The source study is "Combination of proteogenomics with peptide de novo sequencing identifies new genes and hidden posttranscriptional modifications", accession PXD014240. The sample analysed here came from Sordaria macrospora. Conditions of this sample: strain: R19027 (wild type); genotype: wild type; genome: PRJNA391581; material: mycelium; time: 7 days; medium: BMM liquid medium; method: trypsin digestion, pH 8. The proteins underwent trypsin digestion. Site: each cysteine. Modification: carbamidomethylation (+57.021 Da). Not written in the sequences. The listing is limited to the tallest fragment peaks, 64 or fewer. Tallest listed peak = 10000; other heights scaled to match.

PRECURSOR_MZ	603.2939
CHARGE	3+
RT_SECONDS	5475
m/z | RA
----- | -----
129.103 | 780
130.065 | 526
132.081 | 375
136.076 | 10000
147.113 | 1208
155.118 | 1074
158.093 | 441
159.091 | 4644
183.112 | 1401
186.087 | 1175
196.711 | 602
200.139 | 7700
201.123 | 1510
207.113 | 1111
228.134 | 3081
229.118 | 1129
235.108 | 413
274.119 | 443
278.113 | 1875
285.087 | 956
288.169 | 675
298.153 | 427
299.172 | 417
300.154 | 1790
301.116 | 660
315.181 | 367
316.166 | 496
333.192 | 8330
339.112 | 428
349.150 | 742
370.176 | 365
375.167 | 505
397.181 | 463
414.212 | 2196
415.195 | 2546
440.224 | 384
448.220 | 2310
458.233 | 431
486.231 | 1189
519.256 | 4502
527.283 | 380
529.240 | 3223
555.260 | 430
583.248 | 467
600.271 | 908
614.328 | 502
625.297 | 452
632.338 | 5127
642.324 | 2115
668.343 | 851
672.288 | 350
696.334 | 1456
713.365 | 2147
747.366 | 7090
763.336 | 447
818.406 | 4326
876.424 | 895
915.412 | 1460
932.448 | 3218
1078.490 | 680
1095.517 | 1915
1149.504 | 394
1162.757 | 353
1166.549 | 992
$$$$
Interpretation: NLWDIAYNADLADWK (high)
PTMs: none; Elemental formula: C84H118N20O25; Theoretical neutral mass: 1806.8577 Da; Bond coverage: 13 of 14; Order not shown by the fragments: N1-L2
Labelled peaks:
147.113	y1
333.192	y2
448.220	y3
519.256	y4
632.338	y5
747.366	y6
818.406	y7
932.448	y8
1095.517	y9
1166.549	y10
228.134	b2
414.212	b3
529.240	b4
642.324	b5
713.365	b6
876.424	b7
129.103	y1-H2O
315.181	y2-H2O
316.166	y2-NH3
614.328	y5-H2O
1078.490	y9-NH3
625.297	b5-NH3
696.334	b6-NH3
200.139	a2
158.093	int. NA-CO
186.087	int. NA
201.123	int. DI-CO
207.113	int. AY-CO
229.118	int. DI
235.108	int. AY
278.113	int. YN
300.154	int. DIA
301.116	int. NAD
349.150	int. AYN
415.195	int. LWD
136.076	immonium Y
159.091	immonium W